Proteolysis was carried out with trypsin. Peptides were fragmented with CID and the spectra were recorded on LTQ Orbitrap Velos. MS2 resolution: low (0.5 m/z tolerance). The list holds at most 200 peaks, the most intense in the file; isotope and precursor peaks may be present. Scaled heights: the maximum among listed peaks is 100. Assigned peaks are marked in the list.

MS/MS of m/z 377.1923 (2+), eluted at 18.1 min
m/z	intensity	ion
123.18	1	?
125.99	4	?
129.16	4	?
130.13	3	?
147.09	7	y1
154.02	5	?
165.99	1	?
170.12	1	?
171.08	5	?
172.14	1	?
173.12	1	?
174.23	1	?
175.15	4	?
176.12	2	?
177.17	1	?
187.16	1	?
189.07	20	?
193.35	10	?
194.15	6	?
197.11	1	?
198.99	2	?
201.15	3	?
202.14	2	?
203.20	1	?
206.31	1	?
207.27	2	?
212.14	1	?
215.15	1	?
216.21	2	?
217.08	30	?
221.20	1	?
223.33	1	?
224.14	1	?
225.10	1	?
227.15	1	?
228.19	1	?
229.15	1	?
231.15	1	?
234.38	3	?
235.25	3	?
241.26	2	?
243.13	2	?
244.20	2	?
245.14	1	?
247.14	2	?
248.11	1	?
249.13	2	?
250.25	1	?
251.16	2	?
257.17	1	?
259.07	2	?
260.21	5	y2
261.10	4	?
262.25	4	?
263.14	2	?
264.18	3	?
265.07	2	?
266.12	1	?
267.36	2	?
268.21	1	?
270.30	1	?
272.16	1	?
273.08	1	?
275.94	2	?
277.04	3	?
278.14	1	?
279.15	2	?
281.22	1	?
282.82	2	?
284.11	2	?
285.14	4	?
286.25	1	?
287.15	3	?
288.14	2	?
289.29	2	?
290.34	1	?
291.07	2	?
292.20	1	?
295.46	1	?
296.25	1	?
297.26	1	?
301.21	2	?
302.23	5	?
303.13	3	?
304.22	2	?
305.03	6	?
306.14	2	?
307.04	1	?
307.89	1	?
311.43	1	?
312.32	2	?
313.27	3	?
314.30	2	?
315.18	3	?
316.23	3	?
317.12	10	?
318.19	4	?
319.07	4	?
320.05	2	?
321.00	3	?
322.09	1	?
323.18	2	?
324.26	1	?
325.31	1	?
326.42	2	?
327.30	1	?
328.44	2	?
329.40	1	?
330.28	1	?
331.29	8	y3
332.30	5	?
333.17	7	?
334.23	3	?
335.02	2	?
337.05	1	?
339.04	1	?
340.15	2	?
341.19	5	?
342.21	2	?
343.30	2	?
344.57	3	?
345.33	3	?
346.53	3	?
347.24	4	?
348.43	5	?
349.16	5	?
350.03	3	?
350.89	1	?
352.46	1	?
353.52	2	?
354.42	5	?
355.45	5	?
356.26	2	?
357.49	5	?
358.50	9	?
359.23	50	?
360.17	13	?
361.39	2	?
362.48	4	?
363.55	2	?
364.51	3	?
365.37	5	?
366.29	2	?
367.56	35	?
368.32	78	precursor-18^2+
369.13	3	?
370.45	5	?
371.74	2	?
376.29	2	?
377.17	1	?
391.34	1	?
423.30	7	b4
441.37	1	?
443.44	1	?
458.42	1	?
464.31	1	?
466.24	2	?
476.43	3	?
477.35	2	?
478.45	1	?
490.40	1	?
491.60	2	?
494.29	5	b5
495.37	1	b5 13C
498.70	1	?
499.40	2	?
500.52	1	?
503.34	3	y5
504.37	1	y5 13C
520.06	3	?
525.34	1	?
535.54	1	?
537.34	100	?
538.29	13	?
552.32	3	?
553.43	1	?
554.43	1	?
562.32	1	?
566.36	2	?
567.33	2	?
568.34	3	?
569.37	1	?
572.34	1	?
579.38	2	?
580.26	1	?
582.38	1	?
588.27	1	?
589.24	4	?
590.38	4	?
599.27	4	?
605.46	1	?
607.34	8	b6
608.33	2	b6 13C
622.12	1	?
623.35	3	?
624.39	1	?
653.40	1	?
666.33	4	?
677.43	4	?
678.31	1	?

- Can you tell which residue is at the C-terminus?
  It is lysine (K).

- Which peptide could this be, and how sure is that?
  YSGDAIK
Confidence: 0.90

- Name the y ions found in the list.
  y1, y2, y3 and y5.